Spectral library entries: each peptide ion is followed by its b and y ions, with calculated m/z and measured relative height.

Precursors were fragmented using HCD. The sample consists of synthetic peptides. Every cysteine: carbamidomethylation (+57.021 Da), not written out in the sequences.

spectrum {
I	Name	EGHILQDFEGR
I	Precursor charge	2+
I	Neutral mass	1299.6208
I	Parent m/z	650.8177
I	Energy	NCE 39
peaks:
1. 175.119=26 y1
2. 232.140=32 y2
3. 324.130=100 b3
4. 361.183=3 y3
5. 437.214=10 b4
6. 508.251=50 y4
7. 550.298=7 b5
8. 623.278=15 y5
9. 751.337=31 y6
10. 864.421=81 y7
11. 977.505=51 y8
}

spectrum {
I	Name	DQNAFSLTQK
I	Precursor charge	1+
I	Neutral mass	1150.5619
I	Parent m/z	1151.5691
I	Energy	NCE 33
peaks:
1. 147.113=9 y1
2. 244.093=44 b2
3. 275.171=16 y2
4. 358.136=54 b3
5. 376.219=65 y3
6. 429.173=100 b4
7. 489.303=40 y4
8. 576.241=21 b5
9. 576.335=74 y5
10. 663.273=19 b6
11. 723.404=36 y6
12. 794.441=17 y7
13. 877.405=9 b8
14. 908.484=13 y8
15. 1036.542=8 y9
}

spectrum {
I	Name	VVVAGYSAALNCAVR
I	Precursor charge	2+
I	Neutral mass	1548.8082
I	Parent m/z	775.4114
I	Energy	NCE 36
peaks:
1. 175.119=45 y1
2. 199.144=100 b2
3. 298.213=31 b3
4. 345.224=10 y3
5. 505.255=14 y4
6. 619.298=21 y5
7. 732.382=28 y6
8. 803.419=26 y7
9. 874.456=34 y8
10. 961.488=66 y9
11. 1124.552=42 y10
12. 1181.573=80 y11
13. 1252.610=52 y12
14. 1351.679=29 y13
}